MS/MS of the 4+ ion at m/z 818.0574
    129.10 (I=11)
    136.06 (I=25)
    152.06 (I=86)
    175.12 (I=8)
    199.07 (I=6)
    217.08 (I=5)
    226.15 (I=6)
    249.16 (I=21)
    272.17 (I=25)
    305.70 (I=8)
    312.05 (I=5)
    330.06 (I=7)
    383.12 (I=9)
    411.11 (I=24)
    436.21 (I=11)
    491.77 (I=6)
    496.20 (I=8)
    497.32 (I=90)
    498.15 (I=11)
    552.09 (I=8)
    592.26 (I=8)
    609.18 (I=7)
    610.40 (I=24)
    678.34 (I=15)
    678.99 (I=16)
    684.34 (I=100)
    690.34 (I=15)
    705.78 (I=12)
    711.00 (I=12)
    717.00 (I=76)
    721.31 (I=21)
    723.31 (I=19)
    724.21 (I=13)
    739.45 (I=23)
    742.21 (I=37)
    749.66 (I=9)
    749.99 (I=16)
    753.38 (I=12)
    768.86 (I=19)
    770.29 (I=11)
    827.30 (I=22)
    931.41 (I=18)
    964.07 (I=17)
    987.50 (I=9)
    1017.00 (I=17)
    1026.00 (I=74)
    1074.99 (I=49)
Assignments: 497.32 -> y4, 1074.99 -> y18-H3PO4^2, 272.17 -> y2, 610.40 -> y5, 739.45 -> y6, 249.16 -> y4^2, 749.99 -> y18^3 isotope, 749.66 -> y18^3, 305.70 -> y5^2, 175.12 -> y1, 491.77 -> y8^2
Plausible peptides:
1. IS(ph)DSES(ph)EDPPRHQAS(ph)DS(ph)ENEELPKPR | 0.30
2. IS(ph)DS(ph)ESEDPPRHQAS(ph)DS(ph)ENEELPKPR | 0.30
3. ISDS(ph)ES(ph)EDPPRHQAS(ph)DS(ph)ENEELPKPR | 0.20
4. something unlisted | 0.20
From protein: Protein IWS1 homolog (IWS1, Q96ST2)
Position in protein: 247-272

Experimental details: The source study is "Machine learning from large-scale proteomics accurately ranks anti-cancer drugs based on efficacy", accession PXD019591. The specimen is from Homo sapiens. Enzyme used for proteolysis: trypsin. Tandem mass spectra were obtained on Q Exactive Plus.